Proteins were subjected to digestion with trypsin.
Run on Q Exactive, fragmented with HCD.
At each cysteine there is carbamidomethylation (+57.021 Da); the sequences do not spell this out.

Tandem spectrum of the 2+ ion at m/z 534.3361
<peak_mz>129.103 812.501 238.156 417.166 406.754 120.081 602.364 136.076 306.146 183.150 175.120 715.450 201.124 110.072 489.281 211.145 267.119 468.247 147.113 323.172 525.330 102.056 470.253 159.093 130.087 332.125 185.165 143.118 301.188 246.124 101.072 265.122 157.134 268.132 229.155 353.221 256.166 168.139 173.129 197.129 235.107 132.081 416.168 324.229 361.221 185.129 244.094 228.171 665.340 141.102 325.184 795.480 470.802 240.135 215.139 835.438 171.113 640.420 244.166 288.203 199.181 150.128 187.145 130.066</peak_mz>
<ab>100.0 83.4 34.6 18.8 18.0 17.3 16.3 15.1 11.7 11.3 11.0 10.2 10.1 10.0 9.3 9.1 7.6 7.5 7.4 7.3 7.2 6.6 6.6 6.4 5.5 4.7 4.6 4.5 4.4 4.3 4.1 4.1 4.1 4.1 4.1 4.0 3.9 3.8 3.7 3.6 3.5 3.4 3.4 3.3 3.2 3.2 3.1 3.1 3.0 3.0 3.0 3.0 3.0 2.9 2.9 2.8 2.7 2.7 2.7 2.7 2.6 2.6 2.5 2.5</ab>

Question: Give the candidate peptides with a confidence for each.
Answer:
1) [+27.9949]-VKPLLQVSR - strong

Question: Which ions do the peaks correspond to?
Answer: 101.072 = immonium Q, 175.120 = y1, 228.171 = a2, 238.156 = b2-H2O, 256.166 = b2, 324.229 = int. PLL, 353.221 = b3, 361.221 = y3, 406.754 = y7^2+, 470.802 = y8^2+, 489.281 = y4, 525.330 = precursor-H2O^2+, 602.364 = y5, 715.450 = y6, 795.480 = y7-NH3, 812.501 = y7

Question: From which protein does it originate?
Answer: Myosin-9 (MYH9, P35579), residues 834 to 842.